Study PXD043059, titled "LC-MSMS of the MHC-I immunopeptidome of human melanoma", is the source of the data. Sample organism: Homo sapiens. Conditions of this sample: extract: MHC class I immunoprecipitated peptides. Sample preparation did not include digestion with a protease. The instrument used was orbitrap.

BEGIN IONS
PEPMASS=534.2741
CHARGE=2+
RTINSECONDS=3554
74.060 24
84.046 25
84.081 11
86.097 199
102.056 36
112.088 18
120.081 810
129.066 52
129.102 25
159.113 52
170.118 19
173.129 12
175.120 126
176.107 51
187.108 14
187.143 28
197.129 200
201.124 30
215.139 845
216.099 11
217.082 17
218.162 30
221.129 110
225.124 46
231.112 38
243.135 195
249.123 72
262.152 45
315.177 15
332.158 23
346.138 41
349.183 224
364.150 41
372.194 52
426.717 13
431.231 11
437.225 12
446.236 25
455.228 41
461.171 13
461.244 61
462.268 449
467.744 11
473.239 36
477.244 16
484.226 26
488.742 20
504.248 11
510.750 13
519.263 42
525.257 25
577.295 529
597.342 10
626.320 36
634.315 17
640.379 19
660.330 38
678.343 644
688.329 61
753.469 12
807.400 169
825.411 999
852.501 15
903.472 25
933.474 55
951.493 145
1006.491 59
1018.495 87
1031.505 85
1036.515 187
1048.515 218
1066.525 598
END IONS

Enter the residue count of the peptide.
9 residues in total.

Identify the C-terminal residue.
That is arginine (R).

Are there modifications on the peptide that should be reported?
Negative.

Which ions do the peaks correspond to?
y1+: 175.120
y2+: 262.152
y3+: 349.183
y4+: 462.268
y5+: 577.295
y6+: 678.343
y7+: 825.411
b2+: 243.135
y3-NH3+: 332.158
y6-H2O+: 660.330
y7-H2O+: 807.400
b2-H2O+: 225.124
b3-H2O+: 372.194
b4-H2O+: 473.239
a1+: 102.056
a2+: 215.139
internal LS-CO: 173.129
internal LS: 201.124
internal TD: 217.082
internal FT-CO: 221.129
internal FT-H2O: 231.112
internal FT: 249.123
internal FTD-H2O: 346.138
internal FTD: 364.150
immonium T: 74.060
immonium E-H2O: 84.046
immonium L/I: 86.097
immonium R-NH3: 112.088
immonium F: 120.081

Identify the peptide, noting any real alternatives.
EIFTDLSSR
Estimated confidence: 0.99

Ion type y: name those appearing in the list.
y1, y2, y3, y4, y5, y6 and y7.

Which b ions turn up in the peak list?
b2.

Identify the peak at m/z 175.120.
The peak at m/z 175.120 is assigned to y1+, which represents the last residue (R), charge 1+.